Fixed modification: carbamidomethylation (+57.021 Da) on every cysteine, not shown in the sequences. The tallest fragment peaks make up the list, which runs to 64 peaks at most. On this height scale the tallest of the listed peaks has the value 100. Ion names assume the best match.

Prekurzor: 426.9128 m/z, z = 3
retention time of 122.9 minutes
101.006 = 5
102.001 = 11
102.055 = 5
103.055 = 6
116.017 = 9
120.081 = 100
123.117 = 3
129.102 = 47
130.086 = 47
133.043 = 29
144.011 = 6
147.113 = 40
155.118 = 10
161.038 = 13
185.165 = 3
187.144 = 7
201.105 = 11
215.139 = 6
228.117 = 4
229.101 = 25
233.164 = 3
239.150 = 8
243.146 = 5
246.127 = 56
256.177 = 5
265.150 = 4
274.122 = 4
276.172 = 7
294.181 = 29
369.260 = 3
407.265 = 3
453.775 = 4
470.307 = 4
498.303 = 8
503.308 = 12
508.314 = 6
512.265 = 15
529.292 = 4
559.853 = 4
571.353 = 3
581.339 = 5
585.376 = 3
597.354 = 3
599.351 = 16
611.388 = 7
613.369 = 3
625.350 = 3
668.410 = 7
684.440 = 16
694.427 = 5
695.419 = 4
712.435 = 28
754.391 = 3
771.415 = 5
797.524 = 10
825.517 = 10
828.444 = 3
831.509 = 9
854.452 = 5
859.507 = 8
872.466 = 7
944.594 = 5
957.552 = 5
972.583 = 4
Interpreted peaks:
ion	m/z
y1	147.11
y2	294.18
y3	407.27
y4	508.31
y7 2+	453.78
y8 2+	503.31
y9 2+	559.85
b2	274.12
b4	529.29
b4 2+	265.15
b6	771.42
b7	872.47
y1-H2O	129.10
y1-NH3	130.09
y2-H2O	276.17
b4-NH3	512.27
b5-NH3	625.35
b6-NH3	754.39
b7-H2O	854.45
a1	133.04
a2	246.13
internal TL-CO	187.14
internal TL	215.14
internal VR	256.18
internal LVR	369.26
internal VRLE	498.30
immonium E	102.06
immonium F	120.08
Potential peptides: {"CLVRLETLFK": "99%"}
Calculated monoisotopic mass: 1277.7166 Da; Mass error: -0.0 ppm; Backbone bonds with an ion: 8 of 9; Protein match: Calpain-2 catalytic subunit (CAPN2, P17655); Observed mass: 1277.717 Da; Order not shown by the fragments: L5-E6

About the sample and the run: The sample is from Homo sapiens. Sample details: material: primary fibroblasts; treatment: untreated control; extract: cytoplasmic fraction; method: LC-MS/MS data-dependent, Q Exactive, label-free. The proteins were cleaved with trypsin. The technique used to fragment the peptides was HCD.